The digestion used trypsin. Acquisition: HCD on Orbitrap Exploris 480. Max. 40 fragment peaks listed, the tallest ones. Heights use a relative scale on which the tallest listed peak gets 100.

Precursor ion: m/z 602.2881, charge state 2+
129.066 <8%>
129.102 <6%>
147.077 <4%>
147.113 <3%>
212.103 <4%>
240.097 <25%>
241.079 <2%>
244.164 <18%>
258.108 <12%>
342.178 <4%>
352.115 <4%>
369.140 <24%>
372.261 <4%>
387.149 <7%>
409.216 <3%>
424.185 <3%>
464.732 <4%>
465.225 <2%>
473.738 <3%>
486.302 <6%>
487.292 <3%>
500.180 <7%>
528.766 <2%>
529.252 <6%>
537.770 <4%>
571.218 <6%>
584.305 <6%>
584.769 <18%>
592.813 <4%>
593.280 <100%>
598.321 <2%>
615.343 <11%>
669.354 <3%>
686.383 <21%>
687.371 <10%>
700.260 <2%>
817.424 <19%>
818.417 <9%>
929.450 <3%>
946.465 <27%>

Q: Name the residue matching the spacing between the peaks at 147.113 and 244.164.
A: Observed 97.051, residue mass 97.053, matched to proline (P).

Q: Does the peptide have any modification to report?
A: No modification to report.

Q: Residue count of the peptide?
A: Peptide length = 10 residues.

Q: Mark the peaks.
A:
129.102: y1-H2O
147.113: y1
240.097: b2-H2O
241.079: b2-NH3
244.164: y2
258.108: b2
369.140: b3-H2O
372.261: y3
387.149: b3
409.216: y7²⁺
464.732: y8-H2O²⁺
465.225: y8-NH3²⁺
473.738: y8²⁺
486.302: y4
500.180: b4-H2O
528.766: y9-H2O²⁺
529.252: y9-NH3²⁺
537.770: y9²⁺
571.218: b5-H2O
593.280: prec-H2O²⁺
598.321: y5-NH3
615.343: y5
669.354: y6-NH3
686.383: y6
700.260: b6-H2O
817.424: y7
929.450: y8-NH3
946.465: y8

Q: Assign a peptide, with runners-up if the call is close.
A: EQEMAENKPK (99%)

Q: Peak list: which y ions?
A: y1, y2, y3, y4, y5, y6, y7, y8 and y9.

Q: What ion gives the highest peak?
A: m/z 593.280: prec-H2O²⁺, the whole peptide after loss of water.